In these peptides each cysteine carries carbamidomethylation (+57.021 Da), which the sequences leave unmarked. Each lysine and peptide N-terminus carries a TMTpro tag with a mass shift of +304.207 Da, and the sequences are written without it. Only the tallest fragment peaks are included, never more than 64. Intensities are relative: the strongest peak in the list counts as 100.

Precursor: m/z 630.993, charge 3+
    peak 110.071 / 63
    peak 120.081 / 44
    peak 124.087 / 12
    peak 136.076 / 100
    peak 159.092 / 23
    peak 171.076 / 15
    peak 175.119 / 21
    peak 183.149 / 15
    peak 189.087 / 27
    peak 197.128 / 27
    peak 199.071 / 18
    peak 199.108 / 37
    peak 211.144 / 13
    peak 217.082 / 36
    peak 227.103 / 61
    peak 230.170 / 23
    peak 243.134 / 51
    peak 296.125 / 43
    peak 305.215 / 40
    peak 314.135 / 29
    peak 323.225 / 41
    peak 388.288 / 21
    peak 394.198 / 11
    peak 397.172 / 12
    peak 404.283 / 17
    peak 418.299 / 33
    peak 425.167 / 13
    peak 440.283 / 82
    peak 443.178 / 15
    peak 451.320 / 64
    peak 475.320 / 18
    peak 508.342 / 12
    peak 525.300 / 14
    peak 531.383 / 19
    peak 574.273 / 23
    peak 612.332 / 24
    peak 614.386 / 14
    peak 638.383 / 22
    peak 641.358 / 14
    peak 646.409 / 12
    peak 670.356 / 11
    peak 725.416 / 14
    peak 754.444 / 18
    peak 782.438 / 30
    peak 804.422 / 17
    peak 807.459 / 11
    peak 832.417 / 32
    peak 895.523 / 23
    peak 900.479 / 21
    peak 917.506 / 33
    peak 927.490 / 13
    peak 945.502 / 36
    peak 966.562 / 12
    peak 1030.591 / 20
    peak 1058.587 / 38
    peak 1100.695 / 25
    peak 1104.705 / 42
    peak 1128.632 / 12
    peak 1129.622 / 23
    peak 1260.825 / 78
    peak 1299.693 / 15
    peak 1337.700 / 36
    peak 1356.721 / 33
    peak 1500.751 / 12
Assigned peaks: 136.076 is imm. Y | 243.134 is y2-18 | 296.125 is internal-PES-18 | 305.215 is tag ion | 314.135 is internal-PES | 440.283 is a1 | 443.178 is internal-PESE | 525.300 is b2 | 574.273 is y5 | 612.332 is b3 | 804.422 is a5 | 832.417 is b5 | 917.506 is a6 | 927.490 is b6-18 | 945.502 is b6 | 1030.591 is a7 | 1058.587 is b7 | 1129.622 is b8 | 1299.693 is b10-18
Potential peptides: {"YGSGYLLASTPESEL": "99%"}
Mods: only the fixed ones
Monoisotopic mass: 1889.9583 Da
Backbone bonds with an ion: 7 of 14
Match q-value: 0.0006
Measured neutral mass: 1889.957 Da
Residues the ladder does not order: Y1-G2, G4-Y5, S9-T10, P11-L15

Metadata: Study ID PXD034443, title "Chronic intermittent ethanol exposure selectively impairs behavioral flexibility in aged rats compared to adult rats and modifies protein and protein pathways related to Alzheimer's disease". Species: Rattus norvegicus. Sample details: material: hippocampus; time: young adult (8 weeks old at start); tmt mix: ethanol gavage and water gavage rats; fraction: 24. The peptides come from proteins digested with trypsin. Recorded on Q Exactive HF.